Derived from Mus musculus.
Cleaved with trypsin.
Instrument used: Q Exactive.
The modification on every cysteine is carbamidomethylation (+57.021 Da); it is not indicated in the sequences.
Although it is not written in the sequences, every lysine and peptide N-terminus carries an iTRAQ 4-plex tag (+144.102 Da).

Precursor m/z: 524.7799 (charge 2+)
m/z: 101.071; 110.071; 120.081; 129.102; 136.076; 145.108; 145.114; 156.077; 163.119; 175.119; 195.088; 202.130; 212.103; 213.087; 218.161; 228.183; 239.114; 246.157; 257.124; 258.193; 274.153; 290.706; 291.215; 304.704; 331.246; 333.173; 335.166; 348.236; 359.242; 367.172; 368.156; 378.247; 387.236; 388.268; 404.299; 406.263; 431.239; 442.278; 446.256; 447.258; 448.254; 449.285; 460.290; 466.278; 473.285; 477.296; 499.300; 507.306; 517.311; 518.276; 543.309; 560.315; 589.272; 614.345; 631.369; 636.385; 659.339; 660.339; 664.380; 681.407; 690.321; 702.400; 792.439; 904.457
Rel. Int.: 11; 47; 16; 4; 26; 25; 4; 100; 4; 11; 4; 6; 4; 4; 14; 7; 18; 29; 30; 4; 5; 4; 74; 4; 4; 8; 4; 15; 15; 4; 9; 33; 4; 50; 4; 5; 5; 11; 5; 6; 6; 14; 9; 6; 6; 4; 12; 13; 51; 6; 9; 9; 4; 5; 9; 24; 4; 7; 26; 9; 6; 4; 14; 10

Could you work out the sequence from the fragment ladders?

Converting the precursor at m/z 524.7799 (2+) to neutral mass gives 1047.545 Da.

In the y series, reading runs from the C-terminus and begins at water plus a proton (19.018):
y1 156.077: +137.059 = H
y2 257.124: +101.047 = T
y? 589.272: +332.148 = a gap, not read here
y? 690.321: +101.049 = T
MH+ - last y ion: 358.23 = a gap, perhaps L/I + T, after taking off the terminal +144.10

b series read N-terminus first; origin at a proton (1.007):
b1 246.157: +245.150 = T with the terminal +144.10
b2 359.242: +113.085 = L/I
b3 460.290: +101.048 = T
b4 517.311: +57.021 = G
b5 664.380: +147.069 = F
b6 792.439: +128.059 = Q
Last b -> MH+ - H2O (whole peptide): 238.10 = a gap, perhaps H + T

The peptide comes out as TITGFQTH, calculated mass 1047.547 Da. The mass differences alone cannot distinguish L from I.

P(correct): 99%
Peak assignments: immonium Q 101.071, immonium H 110.071, immonium F 120.081, intact tag 145.108, y1 156.077, a1 218.161, y2-H2O 239.114, b1 246.157, y2 257.124, a2 331.246, b2 359.242, y3-H2O 367.172, y3-NH3 368.156, b3-H2O 442.278, b3 460.290, b4-H2O 499.300, b4 517.311, y5 589.272, a5 636.385, b5 664.380, y6 690.321, b6 792.439